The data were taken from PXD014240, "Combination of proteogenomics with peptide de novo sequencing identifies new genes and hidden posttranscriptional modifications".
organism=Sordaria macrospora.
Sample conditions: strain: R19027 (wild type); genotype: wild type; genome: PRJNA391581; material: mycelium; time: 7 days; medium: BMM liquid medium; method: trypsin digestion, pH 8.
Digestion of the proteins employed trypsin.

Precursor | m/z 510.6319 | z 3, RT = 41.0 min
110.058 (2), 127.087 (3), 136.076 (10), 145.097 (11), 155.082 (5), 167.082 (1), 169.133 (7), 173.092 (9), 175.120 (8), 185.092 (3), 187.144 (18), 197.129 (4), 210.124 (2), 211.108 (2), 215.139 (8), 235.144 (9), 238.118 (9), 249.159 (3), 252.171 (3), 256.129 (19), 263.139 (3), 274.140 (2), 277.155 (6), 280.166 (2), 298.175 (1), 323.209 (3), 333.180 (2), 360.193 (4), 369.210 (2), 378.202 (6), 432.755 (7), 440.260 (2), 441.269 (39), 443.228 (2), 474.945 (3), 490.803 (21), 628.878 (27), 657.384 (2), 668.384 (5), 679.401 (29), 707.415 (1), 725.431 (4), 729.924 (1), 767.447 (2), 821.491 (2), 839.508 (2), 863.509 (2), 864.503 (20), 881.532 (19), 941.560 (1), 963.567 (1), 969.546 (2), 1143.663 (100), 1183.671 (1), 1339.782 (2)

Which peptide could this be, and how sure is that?
ATTLYVPVSRPGIR
Est. probability: 99%

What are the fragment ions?
175.120 y1+, 881.532 y8+, 441.269 y8++, 490.803 y9++, 1143.663 y10+, 628.878 y11++, 679.401 y12++, 729.924 y13++, 173.092 b2+, 274.140 b3+, 668.384 y6-NH3+, 767.447 y7-NH3+, 864.503 y8-NH3+, 432.755 y8-NH3++, 963.567 y9-NH3+, 1339.782 y12-H2O+, 155.082 b2-H2O+, 256.129 b3-H2O+, 369.210 b4-H2O+, 145.097 a2+, 169.133 internal VP-CO, 187.144 internal TL-CO, 197.129 internal VP, 215.139 internal TL, 235.144 internal YV-CO, 249.159 internal LY-CO, 263.139 internal YV, 277.155 internal LY, 360.193 internal YVP, 378.202 internal TLY, 440.260 internal PVSR, 136.076 Y immonium

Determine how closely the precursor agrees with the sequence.
+0.9 ppm, based on a calculated m/z of 510.6315.